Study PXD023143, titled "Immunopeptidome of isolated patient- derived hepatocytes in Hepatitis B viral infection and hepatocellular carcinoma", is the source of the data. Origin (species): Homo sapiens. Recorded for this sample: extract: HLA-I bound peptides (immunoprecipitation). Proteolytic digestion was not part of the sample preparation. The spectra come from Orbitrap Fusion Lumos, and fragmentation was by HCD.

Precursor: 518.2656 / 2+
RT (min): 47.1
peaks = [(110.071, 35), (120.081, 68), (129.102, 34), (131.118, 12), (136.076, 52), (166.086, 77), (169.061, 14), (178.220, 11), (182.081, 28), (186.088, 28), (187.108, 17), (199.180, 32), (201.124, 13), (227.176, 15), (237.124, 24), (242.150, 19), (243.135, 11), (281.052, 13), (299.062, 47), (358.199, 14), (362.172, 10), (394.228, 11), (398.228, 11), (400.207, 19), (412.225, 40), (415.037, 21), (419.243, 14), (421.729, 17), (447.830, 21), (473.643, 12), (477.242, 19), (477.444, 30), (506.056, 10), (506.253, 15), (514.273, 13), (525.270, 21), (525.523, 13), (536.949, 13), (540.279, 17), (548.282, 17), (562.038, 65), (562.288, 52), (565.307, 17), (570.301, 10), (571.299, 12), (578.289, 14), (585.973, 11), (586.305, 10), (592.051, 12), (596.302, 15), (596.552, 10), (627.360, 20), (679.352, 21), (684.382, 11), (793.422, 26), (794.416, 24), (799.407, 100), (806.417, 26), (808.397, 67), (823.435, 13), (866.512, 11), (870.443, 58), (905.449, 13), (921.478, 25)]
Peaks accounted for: 799.407 b7; 166.086 y1; 120.081 immonium F; 870.443 b8; 806.417 y7; 237.124 y2; 627.360 b5; 400.207 b7^2+; 514.273 b4; 684.382 b6
Peptide candidates: {"TQRQLGDAF": "99%"}
Cleavages seen: 6 of 8; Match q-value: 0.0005; Protein match: Arfaptin-1 (ARFIP1, P53367); Taxon: Homo sapiens; Neutral mass: 1034.517 Da; Stretches of unproven order: T1-Q2, R3-Q4